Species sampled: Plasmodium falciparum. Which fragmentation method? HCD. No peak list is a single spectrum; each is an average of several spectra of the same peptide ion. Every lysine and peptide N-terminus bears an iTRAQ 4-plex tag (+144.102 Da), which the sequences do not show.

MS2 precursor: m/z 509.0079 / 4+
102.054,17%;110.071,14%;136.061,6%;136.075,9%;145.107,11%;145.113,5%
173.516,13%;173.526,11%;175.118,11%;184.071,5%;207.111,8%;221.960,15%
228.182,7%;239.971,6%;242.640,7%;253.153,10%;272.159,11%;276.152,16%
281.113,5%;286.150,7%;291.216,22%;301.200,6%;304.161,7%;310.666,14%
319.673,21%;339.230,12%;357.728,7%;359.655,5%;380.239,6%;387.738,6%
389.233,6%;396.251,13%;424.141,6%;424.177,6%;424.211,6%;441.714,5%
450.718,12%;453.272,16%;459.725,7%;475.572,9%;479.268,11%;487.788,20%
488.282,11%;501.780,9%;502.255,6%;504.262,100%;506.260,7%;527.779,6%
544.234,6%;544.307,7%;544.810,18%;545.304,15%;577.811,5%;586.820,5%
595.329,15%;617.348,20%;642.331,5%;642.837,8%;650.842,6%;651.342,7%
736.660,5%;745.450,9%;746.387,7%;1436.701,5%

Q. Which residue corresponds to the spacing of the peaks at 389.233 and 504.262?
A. Measured gap 115.029 versus residue mass 115.027: a match to aspartate (D).

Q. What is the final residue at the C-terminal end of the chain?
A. It is lysine (K).

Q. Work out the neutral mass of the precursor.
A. Multiplying (m/z − 1.00728) by 4 gives a neutral mass of 2032.002 Da.

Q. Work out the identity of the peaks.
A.
immonium E: 102.054
intact tag: 145.107
b1: 276.152
y1: 291.216
y3^2: 339.230
y4-NH3^2: 387.738
b2: 389.233
y4^2: 396.251
y5^2: 453.272
y6-H3PO4^2: 487.788
y6-H3PO4^2 isotope: 488.282
b3: 504.262
y6-H2O^2: 527.779
y7-H3PO4^2: 544.810
y7-H3PO4^2 isotope: 545.304
y8-H3PO4^2: 595.329
b4: 617.348
b5: 746.387

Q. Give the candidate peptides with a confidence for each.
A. MLDLETNS(ph)NNNKK
ID confidence: 0.98
Other candidates: none found

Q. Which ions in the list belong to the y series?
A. y1, y3, y4 and y5.

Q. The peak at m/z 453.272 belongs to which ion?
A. The peak at m/z 453.272 belongs to y5^2, i.e. the last 5 residues (NNNKK), charge 2+.